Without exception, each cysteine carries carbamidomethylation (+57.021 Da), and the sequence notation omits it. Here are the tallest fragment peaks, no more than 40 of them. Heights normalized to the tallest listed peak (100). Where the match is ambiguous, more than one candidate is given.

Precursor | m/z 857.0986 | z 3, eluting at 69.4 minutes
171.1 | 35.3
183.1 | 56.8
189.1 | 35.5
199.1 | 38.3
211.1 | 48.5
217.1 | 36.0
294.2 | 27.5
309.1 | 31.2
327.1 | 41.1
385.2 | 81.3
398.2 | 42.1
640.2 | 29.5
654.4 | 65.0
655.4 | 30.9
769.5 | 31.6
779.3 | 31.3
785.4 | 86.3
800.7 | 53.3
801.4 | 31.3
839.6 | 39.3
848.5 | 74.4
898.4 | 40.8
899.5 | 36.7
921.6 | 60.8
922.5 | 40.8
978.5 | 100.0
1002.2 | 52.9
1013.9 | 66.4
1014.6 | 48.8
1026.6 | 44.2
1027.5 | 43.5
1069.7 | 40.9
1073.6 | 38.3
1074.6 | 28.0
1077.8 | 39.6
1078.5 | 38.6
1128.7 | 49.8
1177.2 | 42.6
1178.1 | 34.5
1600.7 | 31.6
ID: SEPTQ[Deamidated]ALELTEDDIKEDGIVPLR
Probability: 0.30
Not ruled out: something else - 0.70
Peak assignments:
171.1 | 35.3 none
183.1 | 56.8 none
189.1 | 35.5 a(2)
199.1 | 38.3 none
211.1 | 48.5 none
217.1 | 36.0 b(2)
294.2 | 27.5 none
309.1 | 31.2 none
327.1 | 41.1 none
385.2 | 81.3 y(3)
398.2 | 42.1 none
640.2 | 29.5 none
654.4 | 65.0 y(6)
655.4 | 30.9 y(6) isotope
769.5 | 31.6 y(7)
779.3 | 31.3 none
785.4 | 86.3 y(21)+++
800.7 | 53.3 y(14)++
801.4 | 31.3 none
839.6 | 39.3 none
848.5 | 74.4 none
898.4 | 40.8 y(8)
899.5 | 36.7 none
921.6 | 60.8 y(16)++
922.5 | 40.8 none
978.5 | 100.0 none
1002.2 | 52.9 none
1013.9 | 66.4 y(18)++
1014.6 | 48.8 none
1026.6 | 44.2 y(9)
1027.5 | 43.5 none
1069.7 | 40.9 none
1073.6 | 38.3 none
1074.6 | 28.0 none
1077.8 | 39.6 y(19)++
1078.5 | 38.6 none
1128.7 | 49.8 y(20)++
1177.2 | 42.6 y(21)++
1178.1 | 34.5 none
1600.7 | 31.6 none

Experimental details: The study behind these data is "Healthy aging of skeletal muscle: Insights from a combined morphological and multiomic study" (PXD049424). Sample source (organism): Homo sapiens. Sample conditions: material: skeletal muscle biopsy; clinical group: healthy (no neuromuscular disorder); extract: whole tissue protein lysate, tryptic digest. Protease used: trypsin. The instrument in this experiment was Orbitrap Fusion Lumos; ions were fragmented by HCD. MS2 resolution: low (0.5 m/z tolerance).